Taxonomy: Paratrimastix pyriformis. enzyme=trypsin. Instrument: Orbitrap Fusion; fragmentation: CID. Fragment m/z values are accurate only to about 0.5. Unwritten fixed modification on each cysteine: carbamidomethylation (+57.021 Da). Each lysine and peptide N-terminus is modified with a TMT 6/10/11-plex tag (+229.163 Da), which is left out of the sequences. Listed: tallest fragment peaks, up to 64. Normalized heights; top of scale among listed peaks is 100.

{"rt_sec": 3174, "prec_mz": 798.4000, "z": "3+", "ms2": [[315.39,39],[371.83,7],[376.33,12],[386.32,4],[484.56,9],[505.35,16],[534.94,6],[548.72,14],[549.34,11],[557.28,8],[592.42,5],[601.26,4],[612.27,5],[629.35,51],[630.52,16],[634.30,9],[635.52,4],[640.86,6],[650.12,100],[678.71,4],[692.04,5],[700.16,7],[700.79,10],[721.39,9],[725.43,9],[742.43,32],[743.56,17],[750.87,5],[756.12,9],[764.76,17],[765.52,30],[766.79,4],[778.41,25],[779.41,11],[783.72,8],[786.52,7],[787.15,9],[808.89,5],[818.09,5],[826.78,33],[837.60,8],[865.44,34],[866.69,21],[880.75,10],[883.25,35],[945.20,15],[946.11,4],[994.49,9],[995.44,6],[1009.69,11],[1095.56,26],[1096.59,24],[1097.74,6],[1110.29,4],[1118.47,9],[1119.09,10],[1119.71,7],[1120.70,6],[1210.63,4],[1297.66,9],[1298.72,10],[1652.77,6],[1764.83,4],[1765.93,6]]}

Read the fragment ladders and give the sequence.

The precursor ion (m/z 798.4000, charge 3+) has a neutral mass of 2392.178 Da.

From the C-terminus, the y series, with water plus one proton (19.018) as its origin:
y1 376.33: +357.31 = K(+229.16)
y2 505.35: +129.02 = E
y3 634.30: +128.95 = E
y4 721.39: +87.09 = S
y5 778.41: +57.02 = G
y6 865.44: +87.03 = S
y7 994.49: +129.05 = E
y8 1095.56: +101.07 = T
y9 1210.63: +115.07 = D
y10 1297.66: +87.03 = S
y ion 1764.83: +467.17 = a gap, left open
Between the last y ion and the whole peptide (MH+): 628.36 = a gap, left open

b ladder, read from the N-terminal end, beginning with a proton (1.007):
b1 386.32: +385.31 = R with the terminal +229.16
b3 629.35: +243.03 = tentatively D + Q, or E + N, or G + W, or R + S, order unknown
b4 742.43: +113.08 = L/I
b ion 1298.72: +556.29 = a gap, left open

Given the precursor mass, the b ion at 742.43 and the y ion at 1297.66 break bonds that are 354.10 apart: a gap, left open

Putting the steps together: R[243.03 Da]L[354.10 Da]SDTESGSEEK. This is not a full sequence. L = Leu or Ile.

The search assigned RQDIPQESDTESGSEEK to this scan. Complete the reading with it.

QD accounts for the 243.03 gap (calc. 243.086).
PQE accounts for the 354.10 gap (calc. 354.154).
Total: 2392.176 Da calculated, 2392.178 Da from the precursor.

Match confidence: 99%
Fragment matches: b3++ (315.39); b4++ (371.83); y1 (376.33); b1 (386.32); b6++ (484.56); y2 (505.35); y8++ or b7++ (548.72); b8++ (592.42); b3-NH3 (612.27); b3 (629.35); b3 isotope (630.52); y3 (634.30); b9++ (650.12); b10++ (700.79); y4 (721.39); b4-NH3 (725.43); b4 (742.43); b4 isotope (743.56); b11-H2O++ (756.12); b11++ (764.76); y5 (778.41); y5 isotope (779.41); y13++ (826.78); y6 (865.44); b14++ (880.75); y14++ (883.25); b15++ (945.20); y7 (994.49); b16++ (1009.69); y8 (1095.56); y9 (1210.63); y10 (1297.66); b9 (1298.72); y14 (1764.83)